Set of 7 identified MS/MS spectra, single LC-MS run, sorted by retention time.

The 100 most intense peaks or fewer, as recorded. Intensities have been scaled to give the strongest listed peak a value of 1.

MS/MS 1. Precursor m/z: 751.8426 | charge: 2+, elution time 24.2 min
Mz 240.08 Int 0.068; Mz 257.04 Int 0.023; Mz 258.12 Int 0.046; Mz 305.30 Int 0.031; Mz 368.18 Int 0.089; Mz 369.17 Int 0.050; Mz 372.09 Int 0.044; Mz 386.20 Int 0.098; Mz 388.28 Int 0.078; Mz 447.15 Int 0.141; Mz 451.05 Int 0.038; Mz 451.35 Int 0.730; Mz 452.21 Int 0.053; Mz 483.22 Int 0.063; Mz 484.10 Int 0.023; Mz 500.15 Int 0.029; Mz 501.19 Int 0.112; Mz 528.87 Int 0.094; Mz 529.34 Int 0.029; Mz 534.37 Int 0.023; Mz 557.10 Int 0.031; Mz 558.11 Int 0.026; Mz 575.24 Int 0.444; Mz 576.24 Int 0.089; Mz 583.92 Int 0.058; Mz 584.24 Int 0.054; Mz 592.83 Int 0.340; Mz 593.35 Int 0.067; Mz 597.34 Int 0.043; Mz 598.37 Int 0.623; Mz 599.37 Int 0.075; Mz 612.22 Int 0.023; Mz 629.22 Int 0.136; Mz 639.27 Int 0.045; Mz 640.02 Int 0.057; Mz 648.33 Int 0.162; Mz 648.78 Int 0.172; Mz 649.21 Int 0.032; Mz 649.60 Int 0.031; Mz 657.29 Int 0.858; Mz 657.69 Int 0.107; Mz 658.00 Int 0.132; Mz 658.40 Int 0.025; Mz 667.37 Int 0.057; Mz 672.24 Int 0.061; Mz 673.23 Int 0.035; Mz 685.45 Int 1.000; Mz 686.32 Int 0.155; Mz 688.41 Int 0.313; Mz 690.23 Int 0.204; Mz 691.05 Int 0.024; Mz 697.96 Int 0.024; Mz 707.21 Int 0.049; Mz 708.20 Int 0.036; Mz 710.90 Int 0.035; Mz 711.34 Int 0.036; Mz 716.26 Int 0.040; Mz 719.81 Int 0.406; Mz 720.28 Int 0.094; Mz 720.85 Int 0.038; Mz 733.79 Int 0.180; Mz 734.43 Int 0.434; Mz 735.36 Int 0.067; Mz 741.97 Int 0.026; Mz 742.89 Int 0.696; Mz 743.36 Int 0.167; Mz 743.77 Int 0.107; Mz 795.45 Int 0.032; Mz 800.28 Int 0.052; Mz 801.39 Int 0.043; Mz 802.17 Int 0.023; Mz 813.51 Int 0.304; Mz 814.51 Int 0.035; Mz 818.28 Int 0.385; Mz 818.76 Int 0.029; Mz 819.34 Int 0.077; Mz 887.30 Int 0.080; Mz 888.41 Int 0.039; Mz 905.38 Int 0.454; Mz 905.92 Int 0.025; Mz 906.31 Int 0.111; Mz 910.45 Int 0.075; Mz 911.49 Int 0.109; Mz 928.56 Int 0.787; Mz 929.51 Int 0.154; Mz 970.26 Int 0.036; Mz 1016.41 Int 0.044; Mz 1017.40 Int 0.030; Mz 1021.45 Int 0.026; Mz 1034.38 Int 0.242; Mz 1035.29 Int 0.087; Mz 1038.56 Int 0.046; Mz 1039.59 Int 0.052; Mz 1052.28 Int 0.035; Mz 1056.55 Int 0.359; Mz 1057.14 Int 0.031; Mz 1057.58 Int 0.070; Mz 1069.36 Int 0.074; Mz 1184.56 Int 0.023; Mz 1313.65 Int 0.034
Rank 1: [Acetyl]-M[Oxidation]EQQDQSM[Oxidation]K[TMTpro]
Match confidence: 99%
Modifications: acetylation on the N-terminus, oxidation on M1, oxidation on M8 and a TMTpro tag on K9
Elemental formula: C53[13C]7H100N14[15N]2O24S2
Explained intensity: 66%
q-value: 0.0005
Stretches of unproven order: none
Labelled peaks: 447.15 is b3, 451.35 is y1, 452.21 is y1 13C, 528.87 is y6 2+, 575.24 is b4, 576.24 is b4 13C, 592.83 is y7 2+, 598.37 is y2, 599.37 is y2 13C, 648.33 is y8-H2O 2+, 657.29 is y8 2+, 667.37 is y3-H2O, 672.24 is b5-H2O, 685.45 is y3, 686.32 is y3 13C, 690.23 is b5, 691.05 is b5 13C, 742.89 is precursor-H2O 2+, 795.45 is y4-H2O, 800.28 is b6-H2O, 813.51 is y4, 814.51 is y4 13C, 818.28 is b6, 887.30 is b7-H2O, 905.38 is b7, 910.45 is y5-H2O, 911.49 is y5-NH3, 928.56 is y5, 929.51 is y5 13C, 1034.38 is b8-H2O, 1035.29 is b8-H2O 13C, 1038.56 is y6-H2O, 1039.59 is y6-NH3, 1056.55 is y6, 1184.56 is y7, 1313.65 is y8

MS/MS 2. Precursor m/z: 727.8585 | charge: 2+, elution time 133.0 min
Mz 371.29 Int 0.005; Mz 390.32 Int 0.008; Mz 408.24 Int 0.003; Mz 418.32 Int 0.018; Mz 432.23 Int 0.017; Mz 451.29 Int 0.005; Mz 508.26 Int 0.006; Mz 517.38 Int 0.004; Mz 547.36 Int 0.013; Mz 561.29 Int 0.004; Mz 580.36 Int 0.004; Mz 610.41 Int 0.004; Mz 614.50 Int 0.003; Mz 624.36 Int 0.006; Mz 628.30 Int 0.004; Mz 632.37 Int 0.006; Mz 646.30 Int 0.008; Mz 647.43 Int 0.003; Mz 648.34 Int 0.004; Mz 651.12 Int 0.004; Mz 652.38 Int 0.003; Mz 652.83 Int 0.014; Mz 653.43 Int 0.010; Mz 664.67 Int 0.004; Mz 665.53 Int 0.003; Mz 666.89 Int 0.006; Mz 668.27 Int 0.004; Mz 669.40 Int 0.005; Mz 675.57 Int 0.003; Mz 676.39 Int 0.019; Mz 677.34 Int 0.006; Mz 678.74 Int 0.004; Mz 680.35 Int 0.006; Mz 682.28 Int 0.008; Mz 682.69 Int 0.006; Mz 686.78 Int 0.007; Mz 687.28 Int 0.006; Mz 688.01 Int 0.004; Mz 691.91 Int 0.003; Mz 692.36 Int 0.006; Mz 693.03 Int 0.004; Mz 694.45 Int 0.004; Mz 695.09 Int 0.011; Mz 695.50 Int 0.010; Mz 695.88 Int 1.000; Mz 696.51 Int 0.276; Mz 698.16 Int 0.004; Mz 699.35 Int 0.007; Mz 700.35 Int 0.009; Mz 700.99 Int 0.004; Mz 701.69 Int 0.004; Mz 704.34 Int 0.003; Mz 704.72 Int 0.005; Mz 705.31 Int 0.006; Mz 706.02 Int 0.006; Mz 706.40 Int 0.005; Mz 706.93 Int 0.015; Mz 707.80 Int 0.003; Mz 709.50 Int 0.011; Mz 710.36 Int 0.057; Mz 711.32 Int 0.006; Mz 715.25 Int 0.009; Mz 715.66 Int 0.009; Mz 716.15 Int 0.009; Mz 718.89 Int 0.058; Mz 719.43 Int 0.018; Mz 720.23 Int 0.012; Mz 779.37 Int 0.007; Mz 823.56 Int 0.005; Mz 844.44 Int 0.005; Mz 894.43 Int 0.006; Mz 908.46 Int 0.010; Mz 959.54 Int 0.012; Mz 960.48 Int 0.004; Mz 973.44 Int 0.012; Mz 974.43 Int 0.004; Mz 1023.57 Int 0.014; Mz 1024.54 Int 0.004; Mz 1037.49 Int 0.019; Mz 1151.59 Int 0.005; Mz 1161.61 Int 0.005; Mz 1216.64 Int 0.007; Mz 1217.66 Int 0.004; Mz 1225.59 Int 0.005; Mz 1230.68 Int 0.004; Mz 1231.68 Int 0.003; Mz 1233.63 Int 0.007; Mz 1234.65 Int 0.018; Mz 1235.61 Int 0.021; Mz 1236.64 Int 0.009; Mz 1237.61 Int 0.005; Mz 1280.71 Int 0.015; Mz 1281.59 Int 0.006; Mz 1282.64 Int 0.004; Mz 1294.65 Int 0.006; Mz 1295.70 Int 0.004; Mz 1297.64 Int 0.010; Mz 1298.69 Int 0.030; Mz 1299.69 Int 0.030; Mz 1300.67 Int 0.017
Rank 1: [TMTpro]-IEEM[Oxidation]AEQER
Match confidence: 90%
Modifications: a TMTpro tag on the N-terminus and oxidation on M4
Elemental formula: C53[13C]7H100N14[15N]2O23S
Explained intensity: 3%
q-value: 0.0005
Stretches of unproven order: I1-R9
Labelled peaks: 718.89 is precursor-H2O 2+

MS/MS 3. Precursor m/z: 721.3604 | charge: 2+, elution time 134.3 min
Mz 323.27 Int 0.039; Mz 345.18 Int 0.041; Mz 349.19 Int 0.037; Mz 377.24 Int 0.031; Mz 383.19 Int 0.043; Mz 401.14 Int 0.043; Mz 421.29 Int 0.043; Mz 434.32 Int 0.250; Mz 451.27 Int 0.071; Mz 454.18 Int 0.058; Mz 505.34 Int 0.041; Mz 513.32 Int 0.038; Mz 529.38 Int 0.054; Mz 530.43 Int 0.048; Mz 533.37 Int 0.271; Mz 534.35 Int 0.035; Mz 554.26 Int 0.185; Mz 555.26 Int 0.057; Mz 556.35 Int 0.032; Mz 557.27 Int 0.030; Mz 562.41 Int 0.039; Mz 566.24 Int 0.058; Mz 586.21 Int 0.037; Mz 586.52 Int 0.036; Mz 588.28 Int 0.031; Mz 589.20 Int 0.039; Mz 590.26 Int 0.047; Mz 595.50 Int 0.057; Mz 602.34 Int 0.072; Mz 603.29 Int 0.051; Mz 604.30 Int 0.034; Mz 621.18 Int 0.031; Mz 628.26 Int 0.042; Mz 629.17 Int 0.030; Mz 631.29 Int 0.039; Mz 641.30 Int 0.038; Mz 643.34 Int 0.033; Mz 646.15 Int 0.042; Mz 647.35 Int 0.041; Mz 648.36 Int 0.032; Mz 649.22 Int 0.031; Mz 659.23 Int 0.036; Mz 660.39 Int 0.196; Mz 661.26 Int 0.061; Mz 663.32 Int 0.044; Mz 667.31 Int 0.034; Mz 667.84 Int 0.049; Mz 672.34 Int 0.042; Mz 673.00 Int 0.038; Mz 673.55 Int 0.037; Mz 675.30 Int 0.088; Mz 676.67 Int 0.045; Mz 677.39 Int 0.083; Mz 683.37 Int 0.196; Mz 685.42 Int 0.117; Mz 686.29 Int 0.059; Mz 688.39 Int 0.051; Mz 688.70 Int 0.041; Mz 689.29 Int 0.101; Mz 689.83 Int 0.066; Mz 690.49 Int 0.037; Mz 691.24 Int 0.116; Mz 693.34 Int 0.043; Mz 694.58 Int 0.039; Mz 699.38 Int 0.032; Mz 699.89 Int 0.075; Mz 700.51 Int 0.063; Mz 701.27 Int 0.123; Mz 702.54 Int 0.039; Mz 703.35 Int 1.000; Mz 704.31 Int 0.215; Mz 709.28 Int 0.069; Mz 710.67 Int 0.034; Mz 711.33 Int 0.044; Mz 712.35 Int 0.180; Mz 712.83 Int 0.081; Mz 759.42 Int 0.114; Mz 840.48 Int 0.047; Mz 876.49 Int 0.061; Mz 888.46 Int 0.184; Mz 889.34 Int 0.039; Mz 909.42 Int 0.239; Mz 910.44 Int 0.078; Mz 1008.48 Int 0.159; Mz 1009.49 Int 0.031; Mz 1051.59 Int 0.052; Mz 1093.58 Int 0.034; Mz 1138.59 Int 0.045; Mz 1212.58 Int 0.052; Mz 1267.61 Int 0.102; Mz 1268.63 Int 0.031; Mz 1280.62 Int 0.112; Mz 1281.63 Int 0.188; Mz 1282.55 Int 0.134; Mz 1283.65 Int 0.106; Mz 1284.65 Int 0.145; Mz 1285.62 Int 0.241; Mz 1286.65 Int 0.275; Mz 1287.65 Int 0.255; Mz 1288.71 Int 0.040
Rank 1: [TMTpro]-EVPEEYSER
Match confidence: 99%
Modifications: a TMTpro tag on the N-terminus
Elemental formula: C56[13C]7H97N13[15N]2O23
Explained intensity: 27%
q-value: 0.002
Stretches of unproven order: P3-E4
Labelled peaks: 434.32 is b1, 505.34 is a2, 533.37 is b2, 534.35 is b2 13C, 554.26 is y4, 555.26 is y4 13C, 602.34 is a3, 683.37 is y5, 712.35 is precursor-H2O 2+, 759.42 is b4, 888.46 is b5, 889.34 is b5 13C, 909.42 is y7, 910.44 is y7 13C, 1008.48 is y8, 1009.49 is y8 13C, 1051.59 is b6, 1138.59 is b7, 1267.61 is b8, 1268.63 is b8 13C

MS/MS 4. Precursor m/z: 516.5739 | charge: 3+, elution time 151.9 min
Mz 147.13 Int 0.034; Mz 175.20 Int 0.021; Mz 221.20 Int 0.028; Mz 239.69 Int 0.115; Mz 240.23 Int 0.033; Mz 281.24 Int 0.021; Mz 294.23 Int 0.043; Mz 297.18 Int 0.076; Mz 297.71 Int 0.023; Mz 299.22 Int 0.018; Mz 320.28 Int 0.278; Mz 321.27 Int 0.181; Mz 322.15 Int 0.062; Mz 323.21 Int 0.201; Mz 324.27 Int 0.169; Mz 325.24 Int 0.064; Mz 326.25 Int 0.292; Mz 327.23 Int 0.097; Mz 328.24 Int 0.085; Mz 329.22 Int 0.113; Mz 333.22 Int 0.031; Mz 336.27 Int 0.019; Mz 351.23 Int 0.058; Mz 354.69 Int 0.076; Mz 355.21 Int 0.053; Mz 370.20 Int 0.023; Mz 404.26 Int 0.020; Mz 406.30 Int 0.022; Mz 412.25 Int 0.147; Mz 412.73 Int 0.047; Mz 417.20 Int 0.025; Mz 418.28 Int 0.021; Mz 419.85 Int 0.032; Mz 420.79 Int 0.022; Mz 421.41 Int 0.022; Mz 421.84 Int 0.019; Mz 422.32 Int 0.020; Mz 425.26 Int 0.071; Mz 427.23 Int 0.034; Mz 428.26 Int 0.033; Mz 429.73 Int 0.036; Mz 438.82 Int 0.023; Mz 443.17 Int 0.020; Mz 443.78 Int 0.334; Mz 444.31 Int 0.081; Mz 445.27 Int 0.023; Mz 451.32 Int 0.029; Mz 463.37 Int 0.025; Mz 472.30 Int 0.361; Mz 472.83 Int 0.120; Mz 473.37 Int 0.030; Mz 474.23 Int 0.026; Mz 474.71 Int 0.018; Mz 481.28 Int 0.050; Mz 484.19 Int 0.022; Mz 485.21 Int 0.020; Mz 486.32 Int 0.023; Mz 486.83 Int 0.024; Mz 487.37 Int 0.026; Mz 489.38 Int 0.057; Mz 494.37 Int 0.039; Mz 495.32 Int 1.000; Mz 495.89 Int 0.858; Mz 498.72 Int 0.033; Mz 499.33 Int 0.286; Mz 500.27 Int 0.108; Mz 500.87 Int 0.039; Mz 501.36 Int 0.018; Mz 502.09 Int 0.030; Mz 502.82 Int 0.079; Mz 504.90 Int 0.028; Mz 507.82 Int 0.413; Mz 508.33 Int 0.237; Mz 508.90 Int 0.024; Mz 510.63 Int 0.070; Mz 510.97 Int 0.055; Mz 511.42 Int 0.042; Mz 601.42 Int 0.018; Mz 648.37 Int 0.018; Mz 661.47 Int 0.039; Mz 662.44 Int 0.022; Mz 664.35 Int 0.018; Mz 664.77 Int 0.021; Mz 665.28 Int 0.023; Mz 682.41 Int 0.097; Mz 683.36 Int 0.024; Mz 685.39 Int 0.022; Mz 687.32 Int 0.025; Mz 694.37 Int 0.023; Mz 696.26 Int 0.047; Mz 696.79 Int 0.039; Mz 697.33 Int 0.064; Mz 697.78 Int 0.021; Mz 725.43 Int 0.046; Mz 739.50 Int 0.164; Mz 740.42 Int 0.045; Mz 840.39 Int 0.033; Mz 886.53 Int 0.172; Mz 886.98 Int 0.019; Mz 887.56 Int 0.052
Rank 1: [TMTpro]-GTM[Oxidation]DDDDFRR
Match confidence: 90%
Modifications: a TMTpro tag on the N-terminus and oxidation on M3
Elemental formula: C56[13C]7H99N17[15N]2O24S
Explained intensity: 5%
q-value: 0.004
Stretches of unproven order: G1-T2, M3-D4, F8-R9
Labelled peaks: 175.20 is y1, 239.69 is y3 2+, 412.25 is y6 2+, 463.37 is b2, 725.43 is b4, 840.39 is b5

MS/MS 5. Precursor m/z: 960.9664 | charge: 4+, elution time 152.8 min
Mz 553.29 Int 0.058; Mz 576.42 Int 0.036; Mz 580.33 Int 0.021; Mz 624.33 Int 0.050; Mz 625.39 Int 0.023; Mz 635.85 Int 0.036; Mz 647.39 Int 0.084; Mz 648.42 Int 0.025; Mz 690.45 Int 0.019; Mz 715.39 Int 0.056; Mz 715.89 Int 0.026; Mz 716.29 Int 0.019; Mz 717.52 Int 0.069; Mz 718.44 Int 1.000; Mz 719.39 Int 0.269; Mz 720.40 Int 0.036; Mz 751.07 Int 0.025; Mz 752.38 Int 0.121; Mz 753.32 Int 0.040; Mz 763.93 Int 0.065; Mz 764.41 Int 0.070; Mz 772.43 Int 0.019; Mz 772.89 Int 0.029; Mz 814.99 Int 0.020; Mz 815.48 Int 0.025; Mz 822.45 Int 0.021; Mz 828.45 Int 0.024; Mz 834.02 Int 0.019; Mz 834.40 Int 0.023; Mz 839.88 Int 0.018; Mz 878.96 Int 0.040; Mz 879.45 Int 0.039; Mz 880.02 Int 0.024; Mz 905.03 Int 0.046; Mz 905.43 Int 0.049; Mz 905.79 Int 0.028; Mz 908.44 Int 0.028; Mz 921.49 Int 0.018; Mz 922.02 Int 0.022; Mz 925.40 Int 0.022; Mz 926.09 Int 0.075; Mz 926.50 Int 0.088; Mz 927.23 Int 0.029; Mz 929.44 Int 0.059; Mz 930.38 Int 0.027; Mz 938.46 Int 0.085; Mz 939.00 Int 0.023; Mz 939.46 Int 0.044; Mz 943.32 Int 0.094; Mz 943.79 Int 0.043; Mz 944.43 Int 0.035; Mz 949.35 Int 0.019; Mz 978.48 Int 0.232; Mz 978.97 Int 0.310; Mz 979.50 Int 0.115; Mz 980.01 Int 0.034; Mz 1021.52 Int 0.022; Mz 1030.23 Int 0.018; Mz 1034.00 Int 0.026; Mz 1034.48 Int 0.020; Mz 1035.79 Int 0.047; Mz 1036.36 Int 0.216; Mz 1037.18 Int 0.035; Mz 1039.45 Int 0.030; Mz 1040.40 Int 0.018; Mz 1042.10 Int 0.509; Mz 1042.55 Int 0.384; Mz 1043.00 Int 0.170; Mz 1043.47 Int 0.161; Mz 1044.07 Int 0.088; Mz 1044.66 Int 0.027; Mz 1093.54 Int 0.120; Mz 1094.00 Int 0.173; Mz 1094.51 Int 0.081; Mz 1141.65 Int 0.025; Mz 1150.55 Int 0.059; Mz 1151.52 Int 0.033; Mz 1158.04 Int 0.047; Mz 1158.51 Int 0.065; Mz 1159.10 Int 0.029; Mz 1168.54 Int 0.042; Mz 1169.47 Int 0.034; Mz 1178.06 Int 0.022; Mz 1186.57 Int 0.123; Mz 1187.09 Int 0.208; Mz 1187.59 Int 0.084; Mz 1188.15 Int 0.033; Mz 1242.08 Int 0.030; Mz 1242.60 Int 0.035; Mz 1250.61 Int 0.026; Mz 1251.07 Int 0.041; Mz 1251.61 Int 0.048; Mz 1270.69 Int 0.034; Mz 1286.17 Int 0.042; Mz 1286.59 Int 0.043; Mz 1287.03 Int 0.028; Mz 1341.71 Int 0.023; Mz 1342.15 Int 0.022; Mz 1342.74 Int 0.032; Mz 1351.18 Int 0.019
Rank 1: [TMTpro]-AAEAAPPTQEAQGETEPTEQAPDALEQAADTSRR
Match confidence: 99%
Modifications: a TMTpro tag on the N-terminus
Elemental formula: C152[13C]7H255N45[15N]2O63
Explained intensity: 41%
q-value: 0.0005
Stretches of unproven order: A1-E3, P7-Q9, G13-E14, T15-E16, P17-T18, E19-R34
Labelled peaks: 576.42 is b3, 647.39 is b4, 648.42 is b4 13C, 718.44 is b5, 719.39 is b5 13C, 815.48 is b6, 978.97 is y18 2+, 1042.10 is y29 3+, 1042.55 is b18 2+, 1094.00 is y20 2+, 1141.65 is b9, 1186.57 is y22 2+, 1270.69 is b10, 1341.71 is b11

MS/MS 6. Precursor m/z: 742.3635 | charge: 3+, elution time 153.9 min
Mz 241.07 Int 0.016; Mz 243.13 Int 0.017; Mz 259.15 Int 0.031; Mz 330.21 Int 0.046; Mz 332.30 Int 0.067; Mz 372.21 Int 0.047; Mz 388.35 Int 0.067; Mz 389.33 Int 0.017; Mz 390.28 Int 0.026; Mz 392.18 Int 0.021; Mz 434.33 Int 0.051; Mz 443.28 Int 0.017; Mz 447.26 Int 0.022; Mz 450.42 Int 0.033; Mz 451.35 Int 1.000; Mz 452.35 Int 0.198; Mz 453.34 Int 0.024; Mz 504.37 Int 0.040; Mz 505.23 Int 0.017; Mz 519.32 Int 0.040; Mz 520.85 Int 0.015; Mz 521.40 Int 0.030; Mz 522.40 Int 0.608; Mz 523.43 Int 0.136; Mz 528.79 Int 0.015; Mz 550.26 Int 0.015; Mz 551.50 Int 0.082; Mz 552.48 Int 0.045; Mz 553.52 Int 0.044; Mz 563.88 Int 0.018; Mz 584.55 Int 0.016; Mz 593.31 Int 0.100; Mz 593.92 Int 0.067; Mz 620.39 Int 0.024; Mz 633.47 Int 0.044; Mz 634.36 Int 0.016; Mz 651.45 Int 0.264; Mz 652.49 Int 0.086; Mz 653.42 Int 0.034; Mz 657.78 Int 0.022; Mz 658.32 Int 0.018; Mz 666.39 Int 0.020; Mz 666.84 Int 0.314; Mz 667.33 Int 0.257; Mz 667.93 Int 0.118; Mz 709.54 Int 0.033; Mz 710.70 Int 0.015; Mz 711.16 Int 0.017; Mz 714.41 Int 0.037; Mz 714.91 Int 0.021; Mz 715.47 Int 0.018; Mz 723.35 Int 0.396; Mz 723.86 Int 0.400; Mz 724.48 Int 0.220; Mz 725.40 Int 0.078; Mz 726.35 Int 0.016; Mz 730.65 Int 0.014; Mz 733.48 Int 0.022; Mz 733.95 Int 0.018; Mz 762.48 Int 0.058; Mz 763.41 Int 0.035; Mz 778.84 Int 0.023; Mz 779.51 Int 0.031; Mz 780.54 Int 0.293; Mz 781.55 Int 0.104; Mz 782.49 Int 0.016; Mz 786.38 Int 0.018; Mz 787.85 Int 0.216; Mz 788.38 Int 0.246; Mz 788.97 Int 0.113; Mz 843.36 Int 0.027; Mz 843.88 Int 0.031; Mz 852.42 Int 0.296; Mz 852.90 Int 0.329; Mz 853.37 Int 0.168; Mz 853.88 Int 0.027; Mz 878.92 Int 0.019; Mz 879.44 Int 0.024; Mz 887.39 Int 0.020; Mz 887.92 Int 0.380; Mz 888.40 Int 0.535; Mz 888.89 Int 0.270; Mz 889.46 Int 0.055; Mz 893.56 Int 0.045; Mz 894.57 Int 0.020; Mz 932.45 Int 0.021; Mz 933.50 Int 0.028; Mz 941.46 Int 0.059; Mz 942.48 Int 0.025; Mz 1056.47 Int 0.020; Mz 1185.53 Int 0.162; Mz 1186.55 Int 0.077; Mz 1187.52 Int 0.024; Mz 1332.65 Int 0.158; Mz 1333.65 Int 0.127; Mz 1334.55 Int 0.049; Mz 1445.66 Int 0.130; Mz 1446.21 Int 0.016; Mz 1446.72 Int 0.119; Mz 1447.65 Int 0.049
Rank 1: [TMTpro]-EGSM[Oxidation]SEDEFIEEAK[TMTpro]
Match confidence: 99%
Modifications: a TMTpro tag on the N-terminus, oxidation on M4 and a TMTpro tag on K14
Elemental formula: C82[13C]14H151N17[15N]4O36S
Explained intensity: 55%
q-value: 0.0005
Stretches of unproven order: E1-E6
Labelled peaks: 447.26 is y5 2+, 451.35 is y1, 452.35 is y1 13C, 504.37 is y2-H2O, 505.23 is y2-H2O 13C, 522.40 is y2, 523.43 is y2 13C, 593.31 is b8 2+, 633.47 is y3-H2O, 634.36 is y3-H2O 13C, 651.45 is y3, 652.49 is y3 13C, 657.78 is b9-H2O 2+, 666.84 is b9 2+, 714.41 is b10-H2O 2+, 723.35 is b10 2+, 762.48 is y4-H2O, 778.84 is b11-H2O 2+, 780.54 is y4, 781.55 is y4 13C, 787.85 is b11 2+, 843.36 is b12-H2O 2+, 852.42 is b12 2+, 887.92 is b13 2+, 893.56 is y5, 894.57 is y5 13C, 941.46 is b6, 942.48 is b6 13C, 1056.47 is b7, 1185.53 is b8, 1186.55 is b8 13C, 1332.65 is b9, 1333.65 is b9 13C, 1445.66 is b10

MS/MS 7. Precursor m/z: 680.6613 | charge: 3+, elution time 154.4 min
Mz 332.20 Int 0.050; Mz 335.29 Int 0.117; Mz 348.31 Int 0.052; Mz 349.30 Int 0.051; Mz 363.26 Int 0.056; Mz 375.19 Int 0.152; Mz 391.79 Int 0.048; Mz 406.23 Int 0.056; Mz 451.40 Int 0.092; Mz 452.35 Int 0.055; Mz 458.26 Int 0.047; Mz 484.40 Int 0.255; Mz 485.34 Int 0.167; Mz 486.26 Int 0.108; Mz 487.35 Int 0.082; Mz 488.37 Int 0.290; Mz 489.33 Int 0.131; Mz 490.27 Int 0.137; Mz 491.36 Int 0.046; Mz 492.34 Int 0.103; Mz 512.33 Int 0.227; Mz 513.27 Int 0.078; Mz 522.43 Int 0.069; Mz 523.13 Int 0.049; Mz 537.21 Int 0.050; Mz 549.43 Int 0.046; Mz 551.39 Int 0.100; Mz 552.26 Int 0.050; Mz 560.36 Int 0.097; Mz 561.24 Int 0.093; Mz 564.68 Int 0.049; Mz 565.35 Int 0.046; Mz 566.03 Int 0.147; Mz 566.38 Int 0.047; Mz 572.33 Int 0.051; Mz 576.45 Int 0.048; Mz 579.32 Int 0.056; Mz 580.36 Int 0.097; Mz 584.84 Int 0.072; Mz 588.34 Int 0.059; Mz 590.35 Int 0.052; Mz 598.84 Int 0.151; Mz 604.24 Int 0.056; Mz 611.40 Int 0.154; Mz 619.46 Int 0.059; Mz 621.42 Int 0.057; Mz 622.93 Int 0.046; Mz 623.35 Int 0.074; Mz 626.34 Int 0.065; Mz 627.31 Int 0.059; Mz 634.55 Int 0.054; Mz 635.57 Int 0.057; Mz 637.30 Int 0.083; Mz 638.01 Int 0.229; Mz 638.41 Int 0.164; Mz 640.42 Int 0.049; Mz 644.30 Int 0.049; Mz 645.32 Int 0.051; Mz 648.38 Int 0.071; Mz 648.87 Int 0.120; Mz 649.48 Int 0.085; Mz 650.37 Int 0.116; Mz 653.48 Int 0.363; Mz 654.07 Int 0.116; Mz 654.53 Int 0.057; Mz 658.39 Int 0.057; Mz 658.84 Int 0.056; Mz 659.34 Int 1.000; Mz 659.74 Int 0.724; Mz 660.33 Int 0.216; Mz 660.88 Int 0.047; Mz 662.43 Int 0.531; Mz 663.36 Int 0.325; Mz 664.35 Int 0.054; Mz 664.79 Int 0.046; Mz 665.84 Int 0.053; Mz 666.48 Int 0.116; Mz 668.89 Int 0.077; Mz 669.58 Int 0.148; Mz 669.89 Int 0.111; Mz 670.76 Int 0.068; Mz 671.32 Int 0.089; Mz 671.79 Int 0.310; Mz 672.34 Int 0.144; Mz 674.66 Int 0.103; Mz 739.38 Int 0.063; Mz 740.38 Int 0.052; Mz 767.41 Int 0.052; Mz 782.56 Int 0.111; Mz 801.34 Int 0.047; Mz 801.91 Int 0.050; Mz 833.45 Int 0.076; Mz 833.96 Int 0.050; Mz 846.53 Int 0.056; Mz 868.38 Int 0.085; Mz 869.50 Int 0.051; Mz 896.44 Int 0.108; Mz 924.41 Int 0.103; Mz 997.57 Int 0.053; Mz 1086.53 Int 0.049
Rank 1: [TMTpro]-M[Oxidation]VSEEM[Oxidation]EEQVHSIR
Match confidence: 90%
Modifications: a TMTpro tag on the N-terminus, oxidation on M1 and oxidation on M6
Elemental formula: C77[13C]7H139N21[15N]2O31S2
Explained intensity: 13%
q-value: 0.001
Stretches of unproven order: M1-V2, E7-Q9, S12-R14
Labelled peaks: 375.19 is y3, 512.33 is y4, 513.27 is y4 13C, 551.39 is b2, 611.40 is y5, 637.30 is y10 2+, 638.41 is b3, 674.66 is precursor-H2O 3+, 767.41 is b4, 833.45 is b11 2+, 896.44 is b5, 924.41 is b13-H2O 2+, 997.57 is y8

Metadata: The origin of the sample is Homo sapiens. Chemical proteomic (activity-based protein profiling) study of bicyclopyrrolidine acrylamide stereoprobes to find proteins they engage stereoselectively in human cancer cells, leading to a TRMT112 ligand that acts only in the METTL5 complex. These runs are fractions of one TMT multiplex from protein-directed ABPP in Ramos cells pretreated with non-alkyne competitors or DMSO and then with stereomatched alkyne probes. Conditions of this sample: strain: Ramos; material: cells; extract: streptavidin enrichment of probe-labelled proteins (protein-directed ABPP); method: TMT multiplex, MS3, Orbitrap; multiplexed conditions: DMSO or competitors FWG-1A, FWG-1B, FWG-2A, FWG-2B (50 µM, 3 h) followed by alkyne probes FWG-3A, FWG-3B, FWG-4A, FWG-4B (10 µM, 1 h); fraction: 02. The proteins were cleaved with trypsin. For these spectra the fragmentation method was CID. Low-resolution MS/MS; allow 0.5 m/z on fragment masses.